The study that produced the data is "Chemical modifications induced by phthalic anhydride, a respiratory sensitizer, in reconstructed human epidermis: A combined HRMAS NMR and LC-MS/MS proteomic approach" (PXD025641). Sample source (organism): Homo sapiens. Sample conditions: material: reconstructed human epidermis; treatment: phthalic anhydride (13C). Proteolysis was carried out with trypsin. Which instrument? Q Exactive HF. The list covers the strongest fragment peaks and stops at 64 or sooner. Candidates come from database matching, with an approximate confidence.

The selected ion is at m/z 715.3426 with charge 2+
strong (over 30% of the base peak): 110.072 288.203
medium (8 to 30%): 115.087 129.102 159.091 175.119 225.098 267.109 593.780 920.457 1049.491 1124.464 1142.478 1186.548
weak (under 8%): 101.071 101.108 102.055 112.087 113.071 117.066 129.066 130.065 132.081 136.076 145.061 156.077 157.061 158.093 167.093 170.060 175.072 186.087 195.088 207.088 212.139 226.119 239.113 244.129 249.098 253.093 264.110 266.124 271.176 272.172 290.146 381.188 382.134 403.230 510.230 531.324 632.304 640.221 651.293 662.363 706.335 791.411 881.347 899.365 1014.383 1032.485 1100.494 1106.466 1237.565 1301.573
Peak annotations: a1 at 101.108, imm(E) at 102.055, imm(H) at 110.072, imm(R-NH3) at 112.087, y1-NH3 at 158.093, y1 at 175.119, N(+0.98)H-CO internal at 225.098, b2-H2O at 226.119, HE-CO internal at 239.113, b2 at 244.129, HE-H2O internal at 249.098, N(+0.98)H internal at 253.093, HE internal at 267.109, y2-NH3 at 271.176, y2 at 288.203, b3 at 381.188, N(+0.98)HE internal at 382.134, y3 at 403.230, b4 at 510.230, y4 at 531.324, y9++ at 593.780, y10++ at 651.293, y5 at 662.363, p-H2O++ at 706.335, y6 at 791.411, b7-H2O at 881.347, y7 at 920.457, y8 at 1049.491, b9-H2O at 1124.464, b9 at 1142.478, y9 at 1186.548, y10 at 1301.573
Sequence: KN(+0.98)HEEEMKDLR - almost certain
Modified residues: deamidation on N2 | Precursor mass error: +2.7 ppm | Explained intensity: 74% | Protein's organism: Homo sapiens | Neutral mass: 1428.671 Da